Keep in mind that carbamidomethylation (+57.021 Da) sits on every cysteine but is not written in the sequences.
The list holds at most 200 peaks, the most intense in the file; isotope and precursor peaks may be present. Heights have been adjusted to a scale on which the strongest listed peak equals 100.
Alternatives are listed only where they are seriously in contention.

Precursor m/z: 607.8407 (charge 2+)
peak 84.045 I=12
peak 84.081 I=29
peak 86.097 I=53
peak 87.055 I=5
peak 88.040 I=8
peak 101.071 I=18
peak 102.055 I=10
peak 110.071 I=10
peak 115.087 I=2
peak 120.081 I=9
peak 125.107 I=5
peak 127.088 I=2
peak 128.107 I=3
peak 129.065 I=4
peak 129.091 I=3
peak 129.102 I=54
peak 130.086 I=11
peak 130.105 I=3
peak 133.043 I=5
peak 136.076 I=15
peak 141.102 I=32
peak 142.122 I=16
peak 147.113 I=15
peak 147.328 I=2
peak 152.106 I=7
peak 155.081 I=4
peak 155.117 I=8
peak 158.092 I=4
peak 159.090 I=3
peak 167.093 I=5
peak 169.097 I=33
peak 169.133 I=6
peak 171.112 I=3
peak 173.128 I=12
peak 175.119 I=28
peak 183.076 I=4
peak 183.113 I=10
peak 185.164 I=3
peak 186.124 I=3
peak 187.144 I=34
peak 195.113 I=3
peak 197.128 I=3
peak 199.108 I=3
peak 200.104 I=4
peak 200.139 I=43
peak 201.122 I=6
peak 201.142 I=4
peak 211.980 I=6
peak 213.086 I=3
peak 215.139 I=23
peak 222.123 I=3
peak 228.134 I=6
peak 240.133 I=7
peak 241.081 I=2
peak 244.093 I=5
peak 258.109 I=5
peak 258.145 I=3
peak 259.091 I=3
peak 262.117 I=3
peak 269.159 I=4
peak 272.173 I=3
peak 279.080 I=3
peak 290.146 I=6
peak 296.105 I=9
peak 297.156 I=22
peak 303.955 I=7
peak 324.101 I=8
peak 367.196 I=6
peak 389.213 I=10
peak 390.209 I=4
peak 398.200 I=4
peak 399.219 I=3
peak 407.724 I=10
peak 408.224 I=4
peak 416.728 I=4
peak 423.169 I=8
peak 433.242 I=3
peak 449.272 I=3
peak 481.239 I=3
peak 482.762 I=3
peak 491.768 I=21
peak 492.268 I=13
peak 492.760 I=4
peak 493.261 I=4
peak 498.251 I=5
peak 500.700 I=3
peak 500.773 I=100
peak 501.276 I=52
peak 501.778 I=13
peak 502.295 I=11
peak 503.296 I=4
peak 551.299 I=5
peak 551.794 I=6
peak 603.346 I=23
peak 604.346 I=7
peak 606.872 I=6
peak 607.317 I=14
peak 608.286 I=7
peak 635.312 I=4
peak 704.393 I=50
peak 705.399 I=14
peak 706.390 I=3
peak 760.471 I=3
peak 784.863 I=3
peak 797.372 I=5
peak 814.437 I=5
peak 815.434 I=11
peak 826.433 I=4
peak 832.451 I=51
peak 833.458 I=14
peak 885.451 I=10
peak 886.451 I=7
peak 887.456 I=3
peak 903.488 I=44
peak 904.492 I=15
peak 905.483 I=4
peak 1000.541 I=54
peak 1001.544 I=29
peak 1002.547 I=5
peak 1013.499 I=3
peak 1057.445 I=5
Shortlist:
- LTPAQTTLVDR, 99%
Molecular formula: C52H91N15O18 | Calculated monoisotopic mass: 1213.6667 Da | Error: +0.2 ppm | Protein: Ryanodine receptor 1 (Ryr1, E9PZQ0) | Residues: 978-988 | Protein's organism: Mus musculus | Precursor neutral mass: 1213.667 Da | Residues whose order the peaks leave open: none
Peak assignments:
  175.119 y1
  290.146 y2
  389.213 y3
  502.295 y4
  603.346 y5
  704.393 y6
  832.451 y7
  416.728 y7²⁺
  903.488 y8
  1000.541 y9
  500.773 y9²⁺
  551.299 y10²⁺
  215.139 b2
  158.092 y1-NH3
  814.437 y7-H2O
  407.724 y7-H2O²⁺
  491.768 y9-H2O²⁺
  197.128 b2-H2O
  187.144 a2
  141.102 internal-PA-CO
  169.097 internal-PA
  171.112 internal-TP-CO
  199.108 internal-TP
  200.104 internal-AQ
  297.156 internal-PAQ
  398.200 internal-TPAQ
  84.045 immonium Q-NH3
  86.097 immonium L/I
  88.040 immonium D
  101.071 immonium Q
  408.224 y7-H2O²⁺ 13C
  492.268 y9-H2O²⁺ 13C
  501.276 y9²⁺ 13C
  501.778 y9²⁺ 13C2
  503.296 y4 13C
  604.346 y5 13C
  705.399 y6 13C
  833.458 y7 13C
  904.492 y8 13C
  1001.544 y9 13C
  1002.547 y9 13C2

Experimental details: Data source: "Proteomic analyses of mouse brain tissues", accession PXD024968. Species: Mus musculus. Protease for the digest: trypsin. How were the spectra acquired? On Q Exactive HF, using HCD.